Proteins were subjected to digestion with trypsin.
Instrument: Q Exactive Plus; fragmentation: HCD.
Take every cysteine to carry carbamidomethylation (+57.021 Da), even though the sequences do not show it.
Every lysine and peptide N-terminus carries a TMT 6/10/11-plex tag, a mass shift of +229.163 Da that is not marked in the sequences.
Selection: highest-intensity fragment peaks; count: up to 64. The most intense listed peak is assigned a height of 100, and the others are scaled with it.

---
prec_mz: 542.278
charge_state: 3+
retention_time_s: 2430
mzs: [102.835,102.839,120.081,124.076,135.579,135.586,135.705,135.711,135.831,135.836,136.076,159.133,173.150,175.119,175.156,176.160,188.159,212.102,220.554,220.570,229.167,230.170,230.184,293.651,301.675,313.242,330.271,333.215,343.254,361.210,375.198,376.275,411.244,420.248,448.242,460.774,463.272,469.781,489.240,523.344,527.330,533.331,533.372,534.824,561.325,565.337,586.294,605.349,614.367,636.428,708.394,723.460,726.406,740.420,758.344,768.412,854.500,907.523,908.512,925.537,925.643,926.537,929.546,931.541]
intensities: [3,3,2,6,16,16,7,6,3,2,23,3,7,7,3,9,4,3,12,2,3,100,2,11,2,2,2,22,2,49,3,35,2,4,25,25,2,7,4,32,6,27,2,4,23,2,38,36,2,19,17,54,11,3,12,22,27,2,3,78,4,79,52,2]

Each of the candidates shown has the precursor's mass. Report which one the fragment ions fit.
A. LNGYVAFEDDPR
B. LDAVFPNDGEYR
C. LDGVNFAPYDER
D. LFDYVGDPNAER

Candidate D: LFDYVGDPNAER.

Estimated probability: 99%
Matched peaks: 120.081 -> F immonium, 136.076 -> Y immonium, 175.119 -> y1, 230.170 -> tag ion, 293.651 -> y5(2+), 343.254 -> b1, 375.198 -> y3, 489.240 -> y4, 586.294 -> y5, 605.349 -> b3, 740.420 -> a4, 758.344 -> y7, 768.412 -> b4